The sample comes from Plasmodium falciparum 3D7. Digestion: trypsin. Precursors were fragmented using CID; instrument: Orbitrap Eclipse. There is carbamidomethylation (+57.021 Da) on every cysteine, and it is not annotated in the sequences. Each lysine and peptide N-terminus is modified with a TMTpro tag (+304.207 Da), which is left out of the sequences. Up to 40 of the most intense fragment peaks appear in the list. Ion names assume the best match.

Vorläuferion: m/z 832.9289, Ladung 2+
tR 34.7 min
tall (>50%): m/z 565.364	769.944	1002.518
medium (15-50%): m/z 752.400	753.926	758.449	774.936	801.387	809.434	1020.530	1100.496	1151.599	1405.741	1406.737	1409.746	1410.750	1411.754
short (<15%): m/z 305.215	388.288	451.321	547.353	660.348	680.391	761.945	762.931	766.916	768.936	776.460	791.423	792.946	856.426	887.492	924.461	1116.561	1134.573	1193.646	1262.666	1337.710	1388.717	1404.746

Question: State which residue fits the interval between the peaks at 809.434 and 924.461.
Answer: Gap 115.027: aspartate (D), residue mass 115.027.

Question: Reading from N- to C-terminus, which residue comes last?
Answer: Lysine (K)

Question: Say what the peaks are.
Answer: b6-H3PO4 = 1002.518 | y2 = 565.364 | y4 = 809.434 | b6 = 1100.496 | b4-H3PO4 = 758.449 | y3 = 680.391 | y5 = 924.461 | y2-H2O = 547.353 | y4-H2O = 791.423 | b5-H3PO4 = 887.492 | y1 = 451.321 | y7 = 1193.646 | b7-H3PO4 = 1116.561 | whole tag = 305.215 | b4 = 856.426

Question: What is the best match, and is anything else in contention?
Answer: S(ph)LRDEDNK
ID confidence: secure, 99%

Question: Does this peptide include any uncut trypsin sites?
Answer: Missed after R3; count 1.

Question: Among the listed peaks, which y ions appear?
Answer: y1, y2, y3, y4, y5 and y7.

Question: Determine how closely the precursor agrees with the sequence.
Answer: Theory gives m/z 832.9287; the error is then +0.3 ppm.